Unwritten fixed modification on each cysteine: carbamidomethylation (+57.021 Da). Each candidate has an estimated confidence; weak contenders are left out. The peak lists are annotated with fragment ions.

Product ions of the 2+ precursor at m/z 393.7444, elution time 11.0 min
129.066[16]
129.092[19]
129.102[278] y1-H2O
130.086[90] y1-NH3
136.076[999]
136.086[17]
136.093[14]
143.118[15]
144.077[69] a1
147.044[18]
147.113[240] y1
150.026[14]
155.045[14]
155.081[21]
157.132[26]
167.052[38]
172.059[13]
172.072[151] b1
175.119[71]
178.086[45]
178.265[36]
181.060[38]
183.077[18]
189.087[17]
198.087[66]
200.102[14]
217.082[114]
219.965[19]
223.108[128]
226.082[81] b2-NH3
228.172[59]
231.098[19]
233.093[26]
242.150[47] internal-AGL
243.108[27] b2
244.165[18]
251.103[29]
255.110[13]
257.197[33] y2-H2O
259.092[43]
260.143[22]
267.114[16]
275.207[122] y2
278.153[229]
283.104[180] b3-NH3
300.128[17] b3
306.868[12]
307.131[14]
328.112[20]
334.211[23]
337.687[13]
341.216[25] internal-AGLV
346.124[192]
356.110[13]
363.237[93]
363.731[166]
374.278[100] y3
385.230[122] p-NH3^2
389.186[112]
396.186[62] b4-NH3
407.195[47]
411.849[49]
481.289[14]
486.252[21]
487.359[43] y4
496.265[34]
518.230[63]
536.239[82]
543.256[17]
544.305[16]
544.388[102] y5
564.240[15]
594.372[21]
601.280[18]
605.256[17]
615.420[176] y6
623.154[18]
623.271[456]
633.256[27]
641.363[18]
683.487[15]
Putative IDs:
1. (+43.01)-QAGLVKK 0.70

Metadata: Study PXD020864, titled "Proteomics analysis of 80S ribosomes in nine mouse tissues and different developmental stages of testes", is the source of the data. The sample material stems from Mus musculus. Experimental condition: material: brain; time: adult; extract: 80S ribosome (monosome) proteins. Enzyme: trypsin. These are HCD spectra acquired on Orbitrap Fusion Lumos.